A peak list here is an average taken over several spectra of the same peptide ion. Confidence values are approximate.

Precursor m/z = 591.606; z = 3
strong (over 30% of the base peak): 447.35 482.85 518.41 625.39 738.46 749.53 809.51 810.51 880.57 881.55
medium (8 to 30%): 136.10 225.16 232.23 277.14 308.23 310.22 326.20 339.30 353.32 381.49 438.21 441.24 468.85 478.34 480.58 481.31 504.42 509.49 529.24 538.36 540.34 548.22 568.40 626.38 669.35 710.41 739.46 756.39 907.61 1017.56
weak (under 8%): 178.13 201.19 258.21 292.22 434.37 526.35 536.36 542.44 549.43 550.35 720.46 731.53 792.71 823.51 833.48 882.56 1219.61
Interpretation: MGHDLDSHAAIFSDTR (near certain, 99%)
Monoisotopic mass: 1771.7948 Da
Bonds covered: 13 of 15
Stretches of unproven order: S13-D14, T15-R16
Peaks accounted for: y2-H2O (258.21) | b3-H2O (308.23) | b3 (326.20) | b8-H2O++ (438.21) | b4 (441.24) | b8++ (447.35) | y4 (478.34) | b9++ (482.85) | y9++ or b10-H2O++ (509.49) | b10++ (518.41) | a5 (526.35) | y14+++ (529.24) | b5-H2O (536.36) | y15+++ (548.22) | y5 (625.39) | y5 iso1 (626.38) | b6 (669.35) | y6-H2O (720.46) | y6 (738.46) | y6 iso1 (739.46) | b14++ (749.53) | b7 (756.39) | y7 (809.51) | y7 iso1 (810.51) | y8 (880.57) | y8 iso1 (881.55) | y9 (1017.56) | y11 (1219.61)

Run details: Sample organism: Zea mays. Note that fragmentation was by HCD. Fragment masses are of low resolution, good to about 0.5 m/z.